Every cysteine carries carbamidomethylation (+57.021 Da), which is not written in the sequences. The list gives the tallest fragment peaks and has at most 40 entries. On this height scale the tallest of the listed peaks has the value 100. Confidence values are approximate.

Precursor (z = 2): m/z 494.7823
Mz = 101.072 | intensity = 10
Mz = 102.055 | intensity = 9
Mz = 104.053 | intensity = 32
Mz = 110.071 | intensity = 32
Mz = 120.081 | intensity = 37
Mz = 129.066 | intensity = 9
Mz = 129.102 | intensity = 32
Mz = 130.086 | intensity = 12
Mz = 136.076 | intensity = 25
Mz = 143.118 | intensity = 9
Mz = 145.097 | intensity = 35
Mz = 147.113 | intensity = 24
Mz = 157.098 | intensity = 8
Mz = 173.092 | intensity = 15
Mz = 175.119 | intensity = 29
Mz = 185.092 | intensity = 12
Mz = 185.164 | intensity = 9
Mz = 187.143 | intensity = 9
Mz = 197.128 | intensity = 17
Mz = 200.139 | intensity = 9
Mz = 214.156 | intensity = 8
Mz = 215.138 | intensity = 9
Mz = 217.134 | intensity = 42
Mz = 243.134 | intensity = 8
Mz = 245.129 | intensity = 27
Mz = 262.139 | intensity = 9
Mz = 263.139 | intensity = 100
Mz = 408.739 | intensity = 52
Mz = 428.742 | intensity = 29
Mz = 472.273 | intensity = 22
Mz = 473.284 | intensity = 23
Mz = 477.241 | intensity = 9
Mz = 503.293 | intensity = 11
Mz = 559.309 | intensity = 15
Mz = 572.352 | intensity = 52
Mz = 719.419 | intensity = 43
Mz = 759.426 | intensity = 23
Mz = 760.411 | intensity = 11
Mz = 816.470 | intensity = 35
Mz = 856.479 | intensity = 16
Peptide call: TAPFVQIGR
Confidence: 99%
Other candidates: nothing close
Modifications: none
Molecular formula: C45H73N13O12
Mass error: -0.1 ppm
Cleavages seen: 5 of 8
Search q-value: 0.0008
From protein: Transmembrane protein 43 (TMEM43, Q9BTV4)
Position in protein: 181-189
Organism: Homo sapiens
Residues the ladder does not order: T1-A2, Q6-G8
Explained peaks:
Mz = 101.072 | intensity = 10 | label = imm Q
Mz = 102.055 | intensity = 9 | label = unassigned
Mz = 104.053 | intensity = 32 | label = unassigned
Mz = 110.071 | intensity = 32 | label = unassigned
Mz = 120.081 | intensity = 37 | label = imm F
Mz = 129.066 | intensity = 9 | label = unassigned
Mz = 129.102 | intensity = 32 | label = unassigned
Mz = 130.086 | intensity = 12 | label = unassigned
Mz = 136.076 | intensity = 25 | label = unassigned
Mz = 143.118 | intensity = 9 | label = unassigned
Mz = 145.097 | intensity = 35 | label = a2
Mz = 147.113 | intensity = 24 | label = unassigned
Mz = 157.098 | intensity = 8 | label = unassigned
Mz = 173.092 | intensity = 15 | label = b2
Mz = 175.119 | intensity = 29 | label = y1
Mz = 185.092 | intensity = 12 | label = unassigned
Mz = 185.164 | intensity = 9 | label = unassigned
Mz = 187.143 | intensity = 9 | label = unassigned
Mz = 197.128 | intensity = 17 | label = unassigned
Mz = 200.139 | intensity = 9 | label = unassigned
Mz = 214.156 | intensity = 8 | label = unassigned
Mz = 215.138 | intensity = 9 | label = unassigned
Mz = 217.134 | intensity = 42 | label = unassigned
Mz = 243.134 | intensity = 8 | label = unassigned
Mz = 245.129 | intensity = 27 | label = unassigned
Mz = 262.139 | intensity = 9 | label = unassigned
Mz = 263.139 | intensity = 100 | label = unassigned
Mz = 408.739 | intensity = 52 | label = y7(2+)
Mz = 428.742 | intensity = 29 | label = unassigned
Mz = 472.273 | intensity = 22 | label = unassigned
Mz = 473.284 | intensity = 23 | label = y4
Mz = 477.241 | intensity = 9 | label = unassigned
Mz = 503.293 | intensity = 11 | label = unassigned
Mz = 559.309 | intensity = 15 | label = unassigned
Mz = 572.352 | intensity = 52 | label = y5
Mz = 719.419 | intensity = 43 | label = y6
Mz = 759.426 | intensity = 23 | label = unassigned
Mz = 760.411 | intensity = 11 | label = unassigned
Mz = 816.470 | intensity = 35 | label = y7
Mz = 856.479 | intensity = 16 | label = unassigned

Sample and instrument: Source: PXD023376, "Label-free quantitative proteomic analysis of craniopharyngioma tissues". Biological source: Homo sapiens. enzyme=trypsin. Instrument: Q Exactive Plus (fragmentation by HCD).